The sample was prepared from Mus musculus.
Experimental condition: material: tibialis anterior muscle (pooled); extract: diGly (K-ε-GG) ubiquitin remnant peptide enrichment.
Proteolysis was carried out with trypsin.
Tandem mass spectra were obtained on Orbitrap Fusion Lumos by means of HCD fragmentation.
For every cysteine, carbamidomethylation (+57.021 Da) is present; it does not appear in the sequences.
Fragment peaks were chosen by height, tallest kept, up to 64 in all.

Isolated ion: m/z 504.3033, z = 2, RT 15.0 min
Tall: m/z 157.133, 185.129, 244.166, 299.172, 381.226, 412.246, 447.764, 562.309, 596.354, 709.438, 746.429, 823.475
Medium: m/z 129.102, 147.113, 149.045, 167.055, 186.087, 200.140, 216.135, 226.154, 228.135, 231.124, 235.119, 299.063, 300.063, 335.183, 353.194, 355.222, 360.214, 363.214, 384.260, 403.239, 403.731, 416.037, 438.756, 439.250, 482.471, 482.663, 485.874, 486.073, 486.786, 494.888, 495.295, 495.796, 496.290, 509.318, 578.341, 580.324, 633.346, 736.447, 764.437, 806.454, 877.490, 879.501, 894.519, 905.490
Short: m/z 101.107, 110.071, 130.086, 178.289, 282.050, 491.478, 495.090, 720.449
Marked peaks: y(1) (147.113) | y(2) (244.166) | y(3) (381.226) | y(4) (509.318) | y(5) (596.354) | y(6) (709.438) | y(6)(2+) (355.222) | y(7) (823.475) | y(7)(2+) (412.246) | y(8) (894.519) | y(8)(2+) (447.764) | b(2) (185.129) | b(3) (299.172) | b(7) (764.437) | y(1)-H2O (129.102) | y(1)-NH3 (130.086) | y(2)-H2O (226.154) | y(3)-H2O (363.214) | y(5)-H2O (578.341) | y(7)-NH3 (806.454) | y(7)-H2O(2+) (403.239) | y(7)-NH3(2+) (403.731) | y(8)-NH3 (877.490) | y(8)-H2O(2+) (438.756) | y(8)-NH3(2+) (439.250) | b(7)-H2O (746.429) | a(2) (157.133) | a(7) (736.447) | precursor-H2O(2+) (495.295) | precursor-NH3(2+) (495.796) | AN internal (186.087) | NL-CO internal (200.140) | SK internal (216.135) | NL internal (228.135) | HP internal (235.119) | SKH-H2O internal (335.183) | SKH internal (353.194) | imm K (101.107) | imm H (110.071)
Putative peptide: LANLSKHPK, probability 0.99
Modifications: none
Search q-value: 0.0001
Organism: Mus musculus
Precursor neutral mass: 1006.592 Da
Order not fixed by the main ion series: none